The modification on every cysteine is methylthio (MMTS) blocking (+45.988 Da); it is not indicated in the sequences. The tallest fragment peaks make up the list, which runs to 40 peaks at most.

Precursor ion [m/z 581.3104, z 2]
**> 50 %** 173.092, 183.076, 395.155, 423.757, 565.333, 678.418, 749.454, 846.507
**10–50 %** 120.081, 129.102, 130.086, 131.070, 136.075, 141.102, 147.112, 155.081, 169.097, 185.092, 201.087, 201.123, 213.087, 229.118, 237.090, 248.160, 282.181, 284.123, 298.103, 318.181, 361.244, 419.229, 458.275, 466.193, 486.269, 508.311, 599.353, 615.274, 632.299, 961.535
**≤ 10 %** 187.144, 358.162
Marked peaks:
y(1) +K 147.11
y(2) +T 248.16
y(3) +L 361.24
y(4) +F 508.31
y(5) +G 565.33
y(6) +L 678.42
y(7) +A 749.45
y(8) +P 846.51
y(8)^2 423.76
y(9) +D 961.54
b(2) +EA 201.09
y(1)-H2O 129.10
y(1)-NH3 130.09
b(2)-H2O 183.08
b(3)-H2O 298.10
b(4)-H2O 395.16
b(5)-H2O 466.19
a(2) 173.09
int. PA-CO 141.10
int. PA 169.10
int. DP-CO 185.09
int. DP 213.09
int. PAL 282.18
int. ADP 284.12
int. LGF 318.18
int. GFLT 419.23
int. PALGF 486.27
int. PALGFL 599.35
immonium F 120.08
Match: EADPALGFLTK (0.99)
Mods: none
Precursor mass error: -1.3 ppm
Matched intensity: 86%
Cleavages seen: 9 of 10
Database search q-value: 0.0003
Protein's organism: Marchantia polymorpha
Measured neutral mass: 1160.606 Da

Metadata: Sample species: Marchantia polymorpha. Digestion was done with trypsin. For these measurements the instrument was Orbitrap Exploris 480 and fragmentation was done by HCD.